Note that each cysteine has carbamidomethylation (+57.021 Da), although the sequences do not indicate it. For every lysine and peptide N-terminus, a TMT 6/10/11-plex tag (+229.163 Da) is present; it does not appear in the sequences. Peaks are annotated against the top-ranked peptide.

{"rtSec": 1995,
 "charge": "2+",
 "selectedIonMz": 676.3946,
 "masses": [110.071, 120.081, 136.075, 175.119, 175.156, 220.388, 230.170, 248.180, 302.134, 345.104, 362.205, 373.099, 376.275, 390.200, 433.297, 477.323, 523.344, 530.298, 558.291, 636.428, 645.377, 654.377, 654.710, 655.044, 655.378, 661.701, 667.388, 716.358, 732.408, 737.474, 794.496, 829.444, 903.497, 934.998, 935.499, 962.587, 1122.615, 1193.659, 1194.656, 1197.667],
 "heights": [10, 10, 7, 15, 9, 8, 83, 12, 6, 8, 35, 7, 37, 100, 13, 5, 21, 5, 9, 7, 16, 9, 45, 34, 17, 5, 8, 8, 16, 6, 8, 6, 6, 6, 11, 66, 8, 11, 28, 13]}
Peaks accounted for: 376.28 y1, 523.34 y2, 636.43 y3, 737.47 y4, 794.50 y5, 962.59 y7, 390.20 b1, 558.29 b3, 716.36 b5, 829.44 b6, 362.21 a1, 530.30 a3, 667.39 parent-18^2, 120.08 immonium F, 230.17 cleaved tag
Interpretation: CPAGTIFK
Certainty: 0.99
PTMs: only the fixed ones; Calculated monoisotopic mass: 1350.7735 Da; Explained intensity: 56%; Bonds covered: 6 of 7; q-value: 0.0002; Observed mass: 1350.775 Da

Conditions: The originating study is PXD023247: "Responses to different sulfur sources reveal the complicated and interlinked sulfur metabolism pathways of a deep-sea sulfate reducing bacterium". The sample material stems from Oceanidesulfovibrio marinus. Conditions of this sample: run type: fraction series; strain: CS1; material: cells. The protease used was trypsin. For these measurements the instrument was Q Exactive Plus and fragmentation was done by HCD.